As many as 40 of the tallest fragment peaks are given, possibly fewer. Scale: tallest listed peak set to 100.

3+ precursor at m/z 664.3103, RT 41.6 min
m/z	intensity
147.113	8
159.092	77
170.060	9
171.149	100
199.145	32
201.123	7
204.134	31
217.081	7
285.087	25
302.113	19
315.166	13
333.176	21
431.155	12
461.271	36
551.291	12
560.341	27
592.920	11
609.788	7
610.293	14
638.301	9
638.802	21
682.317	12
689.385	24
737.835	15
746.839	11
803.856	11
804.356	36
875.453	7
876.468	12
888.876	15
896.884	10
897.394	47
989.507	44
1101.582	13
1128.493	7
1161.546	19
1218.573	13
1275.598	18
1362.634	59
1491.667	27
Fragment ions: 147.11 (y1); 204.13 (y2); 333.18 (y3); 461.27 (y4); 560.34 (y5); 689.39 (y6); 875.45 (y7); 989.51 (y9); 1161.55 (y11); 1218.57 (y12); 609.79 (y12(2+)); 1275.60 (y13); 638.30 (y13(2+)); 1362.63 (y14); 1491.67 (y15); 803.86 (y16(2+)); 896.88 (y17(2+)); 199.15 (b2); 315.17 (y3-H2O); 737.84 (y15-NH3(2+)); 171.15 (a2); 217.08 (int ES); 302.11 (int WD); 431.16 (int WDE); 159.09 (imm(W))
Leading candidate: VVWDESGGGDGGWEVKEGK
Match confidence: 0.99
Other candidates: nothing close
Theoretical neutral mass: 1989.9068 Da; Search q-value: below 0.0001; Protein match: Glycoside hydrolase family 30 protein (SMACR_04400, A0A8S8ZSW8); Position in protein: 540-558; Taxon: Sordaria macrospora; Stretches of unproven order: G9-D10

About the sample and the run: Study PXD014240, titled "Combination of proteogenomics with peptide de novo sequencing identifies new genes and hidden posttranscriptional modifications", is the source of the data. The sample was taken from Sordaria macrospora. Sample conditions: strain: R19027 (wild type); genotype: wild type; genome: PRJNA391581; material: mycelium; time: 7 days; medium: BMM liquid medium; method: trypsin digestion, pH 8. Digestion enzyme: trypsin.